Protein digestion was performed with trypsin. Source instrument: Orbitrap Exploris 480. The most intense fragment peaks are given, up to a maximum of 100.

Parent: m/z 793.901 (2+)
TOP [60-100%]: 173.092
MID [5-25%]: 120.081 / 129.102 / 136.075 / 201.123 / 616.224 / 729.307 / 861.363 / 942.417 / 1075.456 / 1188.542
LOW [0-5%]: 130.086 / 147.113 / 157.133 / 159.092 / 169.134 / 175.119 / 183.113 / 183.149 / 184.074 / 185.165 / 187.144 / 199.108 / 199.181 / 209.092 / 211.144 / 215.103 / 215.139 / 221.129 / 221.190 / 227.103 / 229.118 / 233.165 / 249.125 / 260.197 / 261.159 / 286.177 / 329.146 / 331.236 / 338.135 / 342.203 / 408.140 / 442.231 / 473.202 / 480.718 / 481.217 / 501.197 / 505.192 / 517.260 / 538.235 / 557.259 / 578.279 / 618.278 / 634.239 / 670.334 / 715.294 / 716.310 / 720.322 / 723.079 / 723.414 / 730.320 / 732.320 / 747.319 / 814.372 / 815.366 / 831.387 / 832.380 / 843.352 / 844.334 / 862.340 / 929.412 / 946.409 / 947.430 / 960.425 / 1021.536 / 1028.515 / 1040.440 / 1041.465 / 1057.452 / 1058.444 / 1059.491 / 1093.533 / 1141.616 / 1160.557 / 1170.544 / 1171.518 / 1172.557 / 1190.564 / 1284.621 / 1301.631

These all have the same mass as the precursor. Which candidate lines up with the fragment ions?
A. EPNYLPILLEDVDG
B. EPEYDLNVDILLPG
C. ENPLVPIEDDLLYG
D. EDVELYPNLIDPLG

Choose B, EPEYDLNVDILLPG. b and y ions matched to peaks: 1 for A, 10 for B, 0 for C and 3 for D.

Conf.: very high
Fragment matches:
136.08: immonium Y
173.09: y2+
183.15: int(LP-CO)
199.11: a2+
201.12: int(DL-CO)
209.09: b2-H2O+
211.14: int(LP)
215.10: int(VD)
227.10: b2+
229.12: int(DL)
286.18: y3+
329.15: int(NVD)
338.14: b3-H2O+
342.20: int(DIL)
408.14: int(EYD)
442.23: int(DLNV)
501.20: b4-H2O+
505.19: int(PEYD)
616.22: b5-H2O+
618.28: int(PEYDL)
634.24: b5+
729.31: b6-H2O+
732.32: int(PEYDLN)
747.32: b6+
843.35: b7-H2O+
844.33: b7-NH3+
861.36: b7+
942.42: b8-H2O+
960.43: b8+
1057.45: b9-H2O+
1075.46: b9+
1171.52: b10-NH3+
1188.54: b10+
1301.63: b11+